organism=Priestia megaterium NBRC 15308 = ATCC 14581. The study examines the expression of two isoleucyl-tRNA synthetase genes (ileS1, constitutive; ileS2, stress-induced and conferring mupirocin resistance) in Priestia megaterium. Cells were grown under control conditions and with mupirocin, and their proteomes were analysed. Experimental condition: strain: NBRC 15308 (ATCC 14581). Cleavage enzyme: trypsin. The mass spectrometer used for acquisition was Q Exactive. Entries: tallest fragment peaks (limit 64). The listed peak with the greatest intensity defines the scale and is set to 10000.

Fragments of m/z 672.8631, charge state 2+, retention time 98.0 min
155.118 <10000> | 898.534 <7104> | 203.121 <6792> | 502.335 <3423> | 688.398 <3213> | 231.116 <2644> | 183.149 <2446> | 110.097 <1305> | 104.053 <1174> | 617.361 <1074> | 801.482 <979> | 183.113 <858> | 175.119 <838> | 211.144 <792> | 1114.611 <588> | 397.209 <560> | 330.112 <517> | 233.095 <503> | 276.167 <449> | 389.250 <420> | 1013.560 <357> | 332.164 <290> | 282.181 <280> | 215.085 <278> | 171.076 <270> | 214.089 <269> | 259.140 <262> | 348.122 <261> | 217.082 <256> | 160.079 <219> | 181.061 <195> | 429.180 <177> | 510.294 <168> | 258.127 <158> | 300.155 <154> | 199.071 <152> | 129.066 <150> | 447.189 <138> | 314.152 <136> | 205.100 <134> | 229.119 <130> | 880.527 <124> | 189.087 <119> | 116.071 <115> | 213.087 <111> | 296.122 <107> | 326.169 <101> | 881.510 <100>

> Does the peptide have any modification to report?
No, there is none to report.

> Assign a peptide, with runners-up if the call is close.
VMTDPIADLLTR
Confidence: very strong

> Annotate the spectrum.
mz,ion
104.053,immonium M
175.119,y1
183.149,int(PI-CO)
189.087,int(TD-CO)
199.071,int(TD-H2O)
203.121,a2
205.100,int(MT-CO)
211.144,int(PI)
213.087,int(DP)
215.085,int(MT-H2O)
217.082,int(TD)
229.119,int(DL)
231.116,b2
233.095,int(MT)
259.140,y2-NH3
276.167,y2
282.181,int(PIA)
300.155,int(IAD)
314.152,b3-H2O
326.169,int(DPI)
330.112,int(MTD-H2O)
332.164,b3
348.122,int(MTD)
389.250,y3
397.209,int(DPIA)
429.180,b4-H2O
447.189,b4
502.335,y4
510.294,int(PIADL)
617.361,y5
688.398,y6
801.482,y7
880.527,y8-H2O
881.510,y8-NH3
898.534,y8
1013.560,y9
1114.611,y10

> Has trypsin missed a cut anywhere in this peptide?
None were missed.

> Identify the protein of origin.
Small ribosomal subunit protein uS8 (rpsH, A0A0B6ACC3), residues 2 to 13.